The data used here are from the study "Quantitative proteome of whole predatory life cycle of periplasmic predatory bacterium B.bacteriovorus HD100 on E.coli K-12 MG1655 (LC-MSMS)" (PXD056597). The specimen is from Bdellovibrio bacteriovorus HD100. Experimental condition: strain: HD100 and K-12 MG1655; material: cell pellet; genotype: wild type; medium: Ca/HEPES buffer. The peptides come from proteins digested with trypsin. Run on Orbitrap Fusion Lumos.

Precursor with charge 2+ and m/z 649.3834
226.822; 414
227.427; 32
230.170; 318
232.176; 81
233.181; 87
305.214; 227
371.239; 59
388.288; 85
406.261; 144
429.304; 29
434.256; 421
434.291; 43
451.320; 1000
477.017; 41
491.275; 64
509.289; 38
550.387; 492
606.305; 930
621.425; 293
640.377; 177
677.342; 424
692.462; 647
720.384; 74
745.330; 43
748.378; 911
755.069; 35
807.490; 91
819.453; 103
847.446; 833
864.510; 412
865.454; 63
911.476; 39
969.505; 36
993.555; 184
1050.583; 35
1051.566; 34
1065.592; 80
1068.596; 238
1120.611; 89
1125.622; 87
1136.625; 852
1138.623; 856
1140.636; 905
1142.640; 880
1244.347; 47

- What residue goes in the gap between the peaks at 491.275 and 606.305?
  For a gap of 115.030, the match is aspartate (D), with residue mass 115.027.

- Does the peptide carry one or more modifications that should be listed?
  Yes - a TMTpro tag on the N-terminus and a TMTpro tag on K7.

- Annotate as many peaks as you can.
  y(1) at 451.320; y(2) at 550.387; y(3) at 621.425; y(4) at 692.462; y(5) at 807.490; y(6) at 864.510; b(1) at 434.256; b(2) at 491.275; b(3) at 606.305; b(4) at 677.342; b(5) at 748.378; b(6) at 847.446; y(1)-NH3 at 434.291; a(1) at 406.261; a(5) at 720.384; a(6) at 819.453; p-H2O(2+) at 640.377; tag ion at 305.214

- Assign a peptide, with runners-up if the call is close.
  [TMTpro]-EGDAAVK[TMTpro] - firm

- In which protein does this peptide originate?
  Acetyl-coenzyme A synthetase (acsA, Q6MNF1), residues 364 to 370.

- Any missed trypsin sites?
  There are none.

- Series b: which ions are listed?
  b1, b2, b3, b4, b5 and b6.

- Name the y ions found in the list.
  y1, y2, y3, y4, y5 and y6.